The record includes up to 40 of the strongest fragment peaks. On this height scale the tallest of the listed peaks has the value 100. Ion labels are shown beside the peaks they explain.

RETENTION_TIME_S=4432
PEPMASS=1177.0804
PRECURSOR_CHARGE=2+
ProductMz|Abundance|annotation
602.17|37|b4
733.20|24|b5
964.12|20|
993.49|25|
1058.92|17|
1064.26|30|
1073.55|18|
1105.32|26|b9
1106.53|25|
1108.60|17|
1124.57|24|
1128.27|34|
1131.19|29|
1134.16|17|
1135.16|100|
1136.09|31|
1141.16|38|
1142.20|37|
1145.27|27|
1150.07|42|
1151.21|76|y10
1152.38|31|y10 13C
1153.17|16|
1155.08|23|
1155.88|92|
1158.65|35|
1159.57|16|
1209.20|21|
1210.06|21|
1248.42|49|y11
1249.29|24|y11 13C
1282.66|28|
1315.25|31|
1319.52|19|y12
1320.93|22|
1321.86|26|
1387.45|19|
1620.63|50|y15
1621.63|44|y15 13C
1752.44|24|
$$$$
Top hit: (cam)-LHFFMPGFAPLTAQGSQQYR [outside chance] or LH(cam)FFMPGFAPLTAQGSQQYR [outside chance]
The peaks do not settle the modification site.

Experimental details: Proteins were proteolysed with trypsin. The data were collected using CID fragmentation. Low-resolution MS/MS; allow 0.5 m/z on fragment masses.